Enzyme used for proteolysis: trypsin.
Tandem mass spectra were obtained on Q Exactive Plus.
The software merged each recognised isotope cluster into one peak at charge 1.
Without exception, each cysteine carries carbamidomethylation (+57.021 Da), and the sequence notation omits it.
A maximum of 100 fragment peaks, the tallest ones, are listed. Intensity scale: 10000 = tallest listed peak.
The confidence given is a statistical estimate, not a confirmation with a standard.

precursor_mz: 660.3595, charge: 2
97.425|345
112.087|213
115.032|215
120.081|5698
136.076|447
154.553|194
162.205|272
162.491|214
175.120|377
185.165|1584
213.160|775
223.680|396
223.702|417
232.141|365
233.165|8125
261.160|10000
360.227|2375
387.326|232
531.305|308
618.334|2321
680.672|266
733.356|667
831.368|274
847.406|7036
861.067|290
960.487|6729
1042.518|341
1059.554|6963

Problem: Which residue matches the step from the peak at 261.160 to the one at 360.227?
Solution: The gap amounts to 99.067; the matching residue is valine (V) at residue mass 99.068.

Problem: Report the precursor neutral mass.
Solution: That works out to 1318.704 Da: (m/z − 1.00728) × 2.

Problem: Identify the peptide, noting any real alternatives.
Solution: FLVINDSWLGR
Certainty: 99%
Other contenders: none found

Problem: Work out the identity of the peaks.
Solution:
112.087	imm. R-NH3
120.081	imm. F
175.120	y1
185.165	int. LV-CO
213.160	int. LV
232.141	y2
233.165	a2
261.160	b2
360.227	b3
531.305	y4
618.334	y5
733.356	y6
847.406	y7
960.487	y8
1042.518	y9-NH3
1059.554	y9

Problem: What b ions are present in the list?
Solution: b2 and b3.